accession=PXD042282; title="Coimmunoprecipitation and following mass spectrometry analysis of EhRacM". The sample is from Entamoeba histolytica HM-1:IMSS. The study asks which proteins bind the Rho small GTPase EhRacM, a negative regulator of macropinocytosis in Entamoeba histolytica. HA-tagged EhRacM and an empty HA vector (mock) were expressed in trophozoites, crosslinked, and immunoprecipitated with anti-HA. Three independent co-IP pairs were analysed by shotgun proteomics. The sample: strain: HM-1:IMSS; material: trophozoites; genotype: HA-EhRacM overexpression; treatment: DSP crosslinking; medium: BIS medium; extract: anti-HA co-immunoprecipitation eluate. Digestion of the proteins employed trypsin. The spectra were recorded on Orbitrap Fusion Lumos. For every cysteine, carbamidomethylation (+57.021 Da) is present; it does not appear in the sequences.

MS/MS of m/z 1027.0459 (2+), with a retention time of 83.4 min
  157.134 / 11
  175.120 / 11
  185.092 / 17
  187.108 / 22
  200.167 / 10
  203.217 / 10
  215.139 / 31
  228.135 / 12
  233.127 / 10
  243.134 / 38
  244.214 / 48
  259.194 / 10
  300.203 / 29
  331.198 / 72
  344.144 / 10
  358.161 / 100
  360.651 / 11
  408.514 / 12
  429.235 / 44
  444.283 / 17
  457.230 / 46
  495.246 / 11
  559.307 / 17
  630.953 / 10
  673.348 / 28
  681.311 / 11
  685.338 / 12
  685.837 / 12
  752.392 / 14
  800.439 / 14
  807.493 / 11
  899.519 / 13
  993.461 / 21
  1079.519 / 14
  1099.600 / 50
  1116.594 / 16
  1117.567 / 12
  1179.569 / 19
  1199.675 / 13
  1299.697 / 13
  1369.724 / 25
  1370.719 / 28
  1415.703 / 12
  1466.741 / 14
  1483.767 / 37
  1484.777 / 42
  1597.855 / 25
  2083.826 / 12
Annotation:
331.198	y3
444.283	y4
559.307	y5
673.348	y6
899.519	y8
1099.600	y10
1369.724	y13
1483.767	y14
243.134	b2
358.161	b3
457.230	b4
1466.741	y14-NH3
215.139	a2
429.235	a4
185.092	internal PS
228.135	internal IN
344.144	internal EDV
1370.719	y13 M+1
1484.777	y14 M+1
Peptide: LEDVINGNVAELINDLPSK
ID confidence: 99%
Alternative assignments: none in contention
Intensity explained: 59%
Bond coverage: 11 of 18
Protein: GPN-loop GTPase 2 (EHI_108650, C4M844)
Residues: 187-205
Taxon: Entamoeba histolytica
Observed mass: 2052.077 Da